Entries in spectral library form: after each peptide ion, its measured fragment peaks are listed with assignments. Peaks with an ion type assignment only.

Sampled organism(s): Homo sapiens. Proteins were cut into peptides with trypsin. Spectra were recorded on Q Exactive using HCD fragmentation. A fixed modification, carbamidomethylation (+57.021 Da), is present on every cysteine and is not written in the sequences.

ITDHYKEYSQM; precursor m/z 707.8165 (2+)
110.071 999 Imm-H
136.075 915 Imm-Y
150.058 271 y1
187.143 187 a2
215.137 108 b2
261.088 252 y2-NH3
278.115 128 y2
336.126 83 internal-TDH-H2O
348.120 100 y3-NH3
354.139 259 internal-TDH
416.154 75 internal-DHY
421.207 85 internal-YKE
467.223 191 b4
517.201 90 internal-TDHY
543.232 75 y8++
560.251 75 b9-H2O++
600.746 92 y9++
624.775 104 b10-NH3++
630.281 214 b5
633.289 233 b10++
651.271 73 y10++
698.815 221 prec-H2O++
699.307 357 prec-NH3++
785.343 81 y6
869.407 206 b7-H2O
887.413 138 b7
1050.477 110 b8
1137.515 94 b9
Reliability: 0.99

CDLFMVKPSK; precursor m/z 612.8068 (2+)
120.080 260 Imm-F
129.102 769 y1-H2O
130.086 97 y1-NH3
133.043 332 a1
147.112 192 y1
201.124 50 internal-DL-CO
203.120 102 internal-MV-CO
216.133 64 y2-H2O
226.154 45 internal-KP
228.170 132 internal-VK
229.117 68 internal-DL
231.114 28 internal-MV
233.164 72 internal-LF-CO
234.144 225 y2
248.069 131 a2
251.120 124 internal-FM-CO
258.052 55 b2-H2O
261.158 147 internal-LF
276.064 999 b2
279.115 144 internal-FM
313.188 72 y3-H2O
331.196 744 y3
361.152 126 a3
371.137 34 b3-H2O
376.185 84 internal-DLF
378.182 32 internal-FMV
389.147 515 b3
392.197 68 internal-LFM
441.283 57 y4-H2O
459.291 280 y4
475.275 44 y8++
536.214 115 b4
558.359 133 y5
603.804 84 prec-H2O++
639.259 20 a5
667.254 54 b5
671.381 17 y6-H2O
689.398 311 y6
738.329 19 a6
766.316 60 b6
836.468 331 y7
949.547 139 y8
1064.585 34 y9
1078.507 16 b9
Reliability: 0.99

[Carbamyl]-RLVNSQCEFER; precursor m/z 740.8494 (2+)
112.086 159 Imm-R-NH3
120.080 296 Imm-F
133.042 88 Imm-C(cam)
157.107 40 y1-H2O
158.091 119 y1-NH3
175.118 495 y1
185.163 36 internal-LV-CO
200.114 138 b1
213.159 24 internal-LV
216.097 41 internal-SQ
249.122 45 internal-EF-CO
262.086 32 internal-CE-CO
272.069 35 internal-CE-H2O
277.118 47 internal-EF
287.134 38 y2-NH3
290.079 56 internal-CE
296.170 112 b2-NH3
304.159 54 y2
313.197 25 b2
395.241 34 b3-NH3
412.261 48 b3
434.199 43 y3-NH3
451.227 125 y3
509.276 30 b4-NH3
526.307 59 b4
580.271 34 y4
596.308 32 b5-NH3
613.338 43 b5
731.843 28 prec-H2O++
732.335 999 prec-NH3++
868.354 34 y6
884.402 28 b7-NH3
955.389 103 y7
1002.468 39 a8
1013.448 40 b8-NH3
1030.465 70 b8
1052.403 64 y8-NH3
1069.428 172 y8
1168.494 63 y9
1263.564 31 y10-H2O
1281.580 56 y10
1289.553 27 b10-NH3
1306.573 56 b10
Reliability: 0.90

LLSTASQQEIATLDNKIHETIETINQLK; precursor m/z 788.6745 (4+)
110.071 184 Imm-H
129.102 213 y1-H2O
130.086 75 y1-NH3
145.097 56 internal-TA-CO
147.112 127 y1
161.092 44 internal-ST-CO
171.076 186 internal-ST-H2O
173.092 73 internal-TA
173.128 53 internal-LS-CO
187.143 93 internal-TL-CO
189.087 92 internal-ST
197.128 49 internal-TL-H2O
199.180 999 a2
201.123 58 internal-LS
215.138 79 internal-TL
216.097 94 internal-SQ
227.175 573 b2
228.134 39 internal-IN
240.097 94 internal-QE-H2O
242.113 154 internal-STA-H2O
243.109 72 internal-NQ
257.124 50 internal-QQ
258.107 77 internal-QE
260.125 44 internal-STA
260.196 55 y2
267.108 39 internal-HE
314.207 78 b3
368.153 43 internal-HET
473.196 44 internal-SQQE
502.297 77 y4
615.381 38 y5
663.359 35 y11++
716.437 67 y6
784.172 188 prec-H2O++++
784.421 338 prec-NH3++++
784.675 307 prec-NH3++++ isotope
840.960 46 y14++
841.467 58 y14++ isotope
845.470 100 y7
889.471 146 y23+++
898.481 53 y15++
913.152 75 y24+++
913.482 163 y24+++ isotope
946.822 82 y25+++
955.015 37 y16++
975.842 695 y26+++
1005.540 119 y17++
1032.553 44 y18-NH3++
1041.068 164 y18++
1059.602 80 y9
1097.611 87 y19++
1153.612 45 y20-NH3++
1162.129 91 y20++
1188.652 59 y10
1217.648 56 y21-NH3++
1226.151 55 y21++
1325.695 101 y11
Reliability: 0.99